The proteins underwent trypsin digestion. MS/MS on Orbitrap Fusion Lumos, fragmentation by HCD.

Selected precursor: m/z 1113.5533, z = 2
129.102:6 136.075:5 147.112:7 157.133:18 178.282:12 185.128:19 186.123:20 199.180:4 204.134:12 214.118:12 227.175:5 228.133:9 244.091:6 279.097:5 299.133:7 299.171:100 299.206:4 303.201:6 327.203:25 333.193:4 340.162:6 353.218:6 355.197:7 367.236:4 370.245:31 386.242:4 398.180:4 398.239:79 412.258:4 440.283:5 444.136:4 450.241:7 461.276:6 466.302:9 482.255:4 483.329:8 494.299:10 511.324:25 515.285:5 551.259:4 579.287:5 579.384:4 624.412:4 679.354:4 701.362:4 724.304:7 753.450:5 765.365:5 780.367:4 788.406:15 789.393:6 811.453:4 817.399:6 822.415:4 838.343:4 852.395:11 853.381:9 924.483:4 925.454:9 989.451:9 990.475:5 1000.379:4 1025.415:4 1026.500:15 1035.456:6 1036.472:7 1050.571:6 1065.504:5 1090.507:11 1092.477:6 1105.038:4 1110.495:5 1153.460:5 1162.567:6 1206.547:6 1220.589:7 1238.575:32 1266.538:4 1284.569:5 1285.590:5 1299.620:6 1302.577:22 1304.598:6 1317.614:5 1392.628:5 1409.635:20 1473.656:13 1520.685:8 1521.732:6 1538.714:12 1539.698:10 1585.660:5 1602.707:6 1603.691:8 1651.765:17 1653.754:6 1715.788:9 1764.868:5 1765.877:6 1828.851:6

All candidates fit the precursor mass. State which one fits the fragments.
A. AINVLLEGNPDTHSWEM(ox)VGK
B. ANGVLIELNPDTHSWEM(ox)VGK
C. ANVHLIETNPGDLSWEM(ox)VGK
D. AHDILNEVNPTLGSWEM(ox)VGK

A, that is, AINVLLEGNPDTHSWEM(ox)VGK.

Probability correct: 90%
Marked peaks: 147.11 y1 | 204.13 y2 | 303.20 y3 | 450.24 y4 | 579.29 y5 | 765.37 y6 | 852.40 y7 | 989.45 y8 | 1090.51 y9 | 1302.58 y11 | 1473.66 y13 | 1602.71 y14 | 1715.79 y15 | 1828.85 y16 | 185.13 b2 | 299.17 b3 | 398.24 b4 | 511.32 b5 | 624.41 b6 | 753.45 b7 | 129.10 y1-H2O | 186.12 y2-H2O | 386.24 y4-CH4SO | 515.29 y5-CH4SO | 701.36 y6-CH4SO | 925.45 y8-CH4SO | 1026.50 y9-CH4SO | 1238.58 y11-CH4SO | 1284.57 y11-H2O | 1585.66 y14-NH3 | 1651.77 y15-CH4SO | 494.30 b5-NH3 | 679.35 b13-NH3^2+ | 157.13 a2 | 370.25 a4 | 483.33 a5 | 1105.04 p-NH3^2+ | 199.18 internal-LL-CO | 214.12 internal-NV | 227.18 internal-LL | 228.13 internal-IN | 327.20 internal-INV | 724.30 internal-PDTHSW